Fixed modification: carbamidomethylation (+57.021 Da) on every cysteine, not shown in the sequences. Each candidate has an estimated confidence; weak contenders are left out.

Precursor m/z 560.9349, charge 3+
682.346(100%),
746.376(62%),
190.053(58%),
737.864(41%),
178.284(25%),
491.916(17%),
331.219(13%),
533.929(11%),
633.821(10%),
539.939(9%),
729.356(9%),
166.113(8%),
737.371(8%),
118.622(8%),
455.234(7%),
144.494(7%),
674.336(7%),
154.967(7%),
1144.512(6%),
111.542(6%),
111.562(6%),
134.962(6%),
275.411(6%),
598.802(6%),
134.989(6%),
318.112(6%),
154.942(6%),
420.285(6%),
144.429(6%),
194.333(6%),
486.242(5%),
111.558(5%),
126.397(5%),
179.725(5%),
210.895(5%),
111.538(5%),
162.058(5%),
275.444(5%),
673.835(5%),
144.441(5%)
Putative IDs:
1. [Acetyl]-M[Oxidation]QPASAK[GG]WYDRR: 90%
Molecular formula: C72H109N23O22S | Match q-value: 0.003 | Protein match: Prostaglandin E synthase 3 (PTGES3, Q15185) | Protein positions: 1-12 | Neutral mass: 1679.783 Da | Residues whose order the peaks leave open: A4-D10
Labelled peaks:
| m/z | ion |
|---|---|
| 162.058 | a1 |
| 166.113 | y2^2 |
| 190.053 | b1 |
| 318.112 | b2 |
| 331.219 | y2 |
| 455.234 | y10^3 |
| 633.821 | y9^2 |
| 673.835 | y10-NH3^2 |
| 674.336 | y10-NH3^2 13C |
| 682.346 | y10^2 |
| 737.371 | y11-H2O^2 |
| 737.864 | y11-NH3^2 |
| 746.376 | y11^2 |

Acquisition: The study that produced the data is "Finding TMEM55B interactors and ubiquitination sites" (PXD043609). This one is from Homo sapiens. The study asks how the lysosomal protein TMEM55B coordinates cellular responses to oxidative stress. GFP-tagged TMEM55B (wild type or the PPXY-motif mutant P66A) was immunoprecipitated from U2OS cells treated with or without sodium arsenite, and the interactors and ubiquitination sites of TMEM55B were identified by mass spectrometry. Sample details: strain: U2OS; material: cells; genotype: overexpression of TMEM55B-GFP; extract: GFP immunoprecipitation, gel bands. Proteins were cut into peptides with trypsin. The spectra come from Orbitrap Fusion Lumos, and fragmentation was by HCD.